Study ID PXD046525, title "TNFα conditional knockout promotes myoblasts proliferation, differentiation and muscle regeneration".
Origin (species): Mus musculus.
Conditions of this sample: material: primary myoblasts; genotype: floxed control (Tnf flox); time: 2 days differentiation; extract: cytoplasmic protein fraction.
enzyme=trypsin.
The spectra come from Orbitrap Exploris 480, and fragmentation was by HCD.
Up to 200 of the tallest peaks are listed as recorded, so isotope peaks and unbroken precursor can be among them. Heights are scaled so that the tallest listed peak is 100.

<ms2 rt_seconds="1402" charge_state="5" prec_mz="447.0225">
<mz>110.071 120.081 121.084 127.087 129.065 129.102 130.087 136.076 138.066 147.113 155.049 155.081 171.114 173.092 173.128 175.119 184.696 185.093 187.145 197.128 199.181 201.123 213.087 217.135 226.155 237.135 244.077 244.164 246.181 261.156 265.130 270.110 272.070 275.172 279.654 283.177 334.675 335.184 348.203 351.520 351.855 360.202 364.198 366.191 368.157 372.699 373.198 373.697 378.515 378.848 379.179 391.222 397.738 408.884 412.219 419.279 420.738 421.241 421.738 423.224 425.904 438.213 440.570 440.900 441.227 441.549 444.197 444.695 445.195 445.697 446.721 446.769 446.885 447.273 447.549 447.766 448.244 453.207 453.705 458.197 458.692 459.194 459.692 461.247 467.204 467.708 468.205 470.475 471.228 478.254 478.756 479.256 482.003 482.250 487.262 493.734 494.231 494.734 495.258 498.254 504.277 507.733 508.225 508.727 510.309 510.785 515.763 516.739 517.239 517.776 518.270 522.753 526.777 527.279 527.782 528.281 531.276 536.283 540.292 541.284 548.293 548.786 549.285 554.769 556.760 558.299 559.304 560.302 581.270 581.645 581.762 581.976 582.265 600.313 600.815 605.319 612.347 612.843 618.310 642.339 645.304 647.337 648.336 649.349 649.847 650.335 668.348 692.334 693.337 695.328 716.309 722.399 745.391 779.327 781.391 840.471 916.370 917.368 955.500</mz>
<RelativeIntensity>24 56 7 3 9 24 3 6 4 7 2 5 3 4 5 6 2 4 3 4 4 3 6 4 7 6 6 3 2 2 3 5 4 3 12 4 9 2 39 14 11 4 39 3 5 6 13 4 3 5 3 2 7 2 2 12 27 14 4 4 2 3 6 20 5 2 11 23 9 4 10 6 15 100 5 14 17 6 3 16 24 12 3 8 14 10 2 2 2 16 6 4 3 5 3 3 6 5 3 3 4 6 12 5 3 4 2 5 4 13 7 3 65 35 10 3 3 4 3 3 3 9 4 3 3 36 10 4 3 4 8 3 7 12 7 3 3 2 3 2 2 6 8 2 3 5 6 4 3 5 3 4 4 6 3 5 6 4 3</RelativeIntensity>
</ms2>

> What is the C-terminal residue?
R, that is, arginine.

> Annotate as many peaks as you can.
175.119 [y1]; 360.202 [y3]; 461.247 [y4]; 558.299 [y5]; 279.654 [y5(2+)]; 840.471 [y8]; 420.738 [y8(2+)]; 955.500 [y9]; 478.254 [y9(2+)]; 526.777 [y10(2+)]; 351.520 [y10(3+)]; 600.313 [y11(2+)]; 649.847 [y12(2+)]; 498.254 [y14(3+)]; 581.645 [y16(3+)]; 605.319 [y17(3+)]; 648.336 [y18(3+)]; 467.204 [b8(2+)]; 516.739 [b9(2+)]; 540.292 [y5-H2O]; 335.184 [y6-NH3(2+)]; 517.776 [y10-H2O(2+)]; 518.270 [y10-NH3(2+)]; 272.070 [b2-NH3]; 916.370 [b8-NH3]; 458.197 [b8-H2O(2+)]; 458.692 [b8-NH3(2+)]; 507.733 [b9-H2O(2+)]; 508.225 [b9-NH3(2+)]; 581.270 [b10-H2O(2+)]; 581.762 [b10-NH3(2+)]; 716.309 [b13-NH3(2+)]; 127.087 [GP-CO internal]; 155.081 [GP internal]; 171.114 [LG internal]; 185.093 [PD-CO internal]; 213.087 [PD internal]; 226.155 [PK internal]; 237.135 [HV internal]; 270.110 [PDG internal]; 283.177 [GPK internal]; 441.227 [GHVF internal]; 495.258 [PDGPK internal]; 110.071 [imm(H)]; 120.081 [imm(F)]; 121.084 [imm(F) isotope]; 351.855 [y10(3+) isotope]; 421.241 [y8(2+) isotope]; 459.194 [b8-NH3(2+) isotope]; 459.692 [b8-NH3(2+) 2nd isotope]; 467.708 [b8(2+) isotope]; 468.205 [b8(2+) 2nd isotope]; 478.756 [y9(2+) isotope]; 479.256 [y9(2+) 2nd isotope]; 508.727 [b9-NH3(2+) isotope]; 517.239 [b9(2+) isotope]; 527.279 [y10(2+) isotope]; 527.782 [y10(2+) 2nd isotope]; 528.281 [y10(2+) 3rd isotope]; 559.304 [y5 isotope]; 560.302 [y5 2nd isotope]; 581.976 [y16(3+) isotope]; 582.265 [b10-NH3(2+) isotope]; 600.815 [y11(2+) isotope]; 917.368 [b8-NH3 isotope]

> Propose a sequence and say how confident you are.
QC(+57.02)EAHLGHVFPDGPKPTGQR
Conf.: secure

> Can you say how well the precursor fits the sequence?
Calculated m/z 447.0213 implies an error of +2.7 ppm.

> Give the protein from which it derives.
Methionine-R-sulfoxide reductase B2, mitochondrial (Msrb2, Q78J03), residues 141 to 160.

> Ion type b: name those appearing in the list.
b8 and b9.